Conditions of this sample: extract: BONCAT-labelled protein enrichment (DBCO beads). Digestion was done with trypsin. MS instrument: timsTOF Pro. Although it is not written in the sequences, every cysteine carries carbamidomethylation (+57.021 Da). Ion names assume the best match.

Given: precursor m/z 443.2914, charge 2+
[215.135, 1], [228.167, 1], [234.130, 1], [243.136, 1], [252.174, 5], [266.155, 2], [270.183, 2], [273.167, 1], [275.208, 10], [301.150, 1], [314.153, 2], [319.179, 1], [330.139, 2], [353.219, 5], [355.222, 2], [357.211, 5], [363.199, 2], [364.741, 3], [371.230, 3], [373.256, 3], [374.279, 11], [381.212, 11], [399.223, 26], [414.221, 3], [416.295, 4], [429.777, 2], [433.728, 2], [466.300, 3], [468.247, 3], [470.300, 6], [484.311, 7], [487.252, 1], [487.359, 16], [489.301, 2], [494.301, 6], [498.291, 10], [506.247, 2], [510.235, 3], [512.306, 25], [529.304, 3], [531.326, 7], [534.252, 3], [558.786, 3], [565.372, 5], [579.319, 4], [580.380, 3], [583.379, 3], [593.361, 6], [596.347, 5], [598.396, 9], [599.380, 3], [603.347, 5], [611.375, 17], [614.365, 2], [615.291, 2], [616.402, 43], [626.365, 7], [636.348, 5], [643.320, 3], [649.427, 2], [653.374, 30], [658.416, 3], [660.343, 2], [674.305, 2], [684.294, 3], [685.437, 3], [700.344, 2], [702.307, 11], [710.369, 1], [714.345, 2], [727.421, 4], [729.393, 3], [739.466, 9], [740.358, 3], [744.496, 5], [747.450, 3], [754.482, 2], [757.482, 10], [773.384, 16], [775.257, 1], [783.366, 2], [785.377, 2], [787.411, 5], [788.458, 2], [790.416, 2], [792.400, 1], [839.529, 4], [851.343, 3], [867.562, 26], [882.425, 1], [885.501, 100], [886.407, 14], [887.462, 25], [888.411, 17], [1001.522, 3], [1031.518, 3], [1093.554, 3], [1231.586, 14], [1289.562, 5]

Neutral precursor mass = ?
Applying (m/z − 1.00728) × 2 yields 884.568 Da.

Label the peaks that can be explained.
| m/z | ion |
|---|---|
| 275.208 | y(2) +KK |
| 374.279 | y(3) +V |
| 487.359 | y(4) +I |
| 616.402 | y(5) +E |
| 744.496 | y(6) +K |
| 270.183 | b(2) +(fo)-IK |
| 399.223 | b(3) +E |
| 512.306 | b(4) +I |
| 611.375 | b(5) +V |
| 739.466 | b(6) +K |
| 598.396 | y(5)-18 |
| 599.380 | y(5)-17 |
| 381.212 | b(3)-18 |
| 494.301 | b(4)-18 |
| 593.361 | b(5)-18 |
| 371.230 | a(3) |
| 484.311 | a(4) |
| 583.379 | a(5) |
| 470.300 | int KEIV |

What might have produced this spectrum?
1. (fo)-IKEIVKK: 0.85